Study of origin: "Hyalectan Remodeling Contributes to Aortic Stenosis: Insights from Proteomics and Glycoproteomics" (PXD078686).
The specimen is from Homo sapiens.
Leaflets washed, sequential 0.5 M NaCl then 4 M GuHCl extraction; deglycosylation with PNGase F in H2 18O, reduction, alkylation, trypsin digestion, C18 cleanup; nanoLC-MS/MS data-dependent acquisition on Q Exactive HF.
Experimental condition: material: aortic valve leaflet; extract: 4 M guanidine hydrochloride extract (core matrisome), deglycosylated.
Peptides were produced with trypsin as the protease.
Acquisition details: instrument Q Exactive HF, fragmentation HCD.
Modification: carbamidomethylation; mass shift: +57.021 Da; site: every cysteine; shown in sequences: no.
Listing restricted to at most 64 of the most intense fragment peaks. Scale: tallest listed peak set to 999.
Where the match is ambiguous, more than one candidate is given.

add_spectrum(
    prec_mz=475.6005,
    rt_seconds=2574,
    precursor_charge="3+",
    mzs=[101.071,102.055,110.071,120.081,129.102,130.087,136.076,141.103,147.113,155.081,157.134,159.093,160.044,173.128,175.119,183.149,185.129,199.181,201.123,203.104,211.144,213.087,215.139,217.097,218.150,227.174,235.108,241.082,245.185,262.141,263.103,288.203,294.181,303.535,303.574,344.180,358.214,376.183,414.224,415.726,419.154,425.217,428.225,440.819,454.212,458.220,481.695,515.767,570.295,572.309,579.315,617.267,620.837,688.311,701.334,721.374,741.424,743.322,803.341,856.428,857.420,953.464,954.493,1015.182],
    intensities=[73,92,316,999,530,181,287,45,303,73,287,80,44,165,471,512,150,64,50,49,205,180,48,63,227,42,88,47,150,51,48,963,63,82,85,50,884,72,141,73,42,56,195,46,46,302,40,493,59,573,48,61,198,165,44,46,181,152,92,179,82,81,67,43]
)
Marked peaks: 175.119 [y1], 288.203 [y2], 358.214 [y6(2+)], 415.726 [y7(2+)], 515.767 [y9(2+)], 572.309 [y10(2+)], 620.837 [y11(2+)], 414.224 [y11(3+)], 185.129 [b2], 157.134 [a2], 428.225 [int(DVRG)], 102.055 [immonium E]
Suggested sequence: LAPLAEDVRGN(deam)LR
ID confidence: confident
Modified residues: deamidation on N11
Mass error: +0.9 ppm
Share of listed intensity explained: 39%
Backbone bonds with an ion: 7 of 12
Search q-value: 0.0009
Protein match: Apolipoprotein A-IV (APOA4, P06727)
Protein positions: 267-279
Precursor neutral mass: 1423.780 Da
Order not shown by the fragments: L1-A2, A5-E6, V8-N11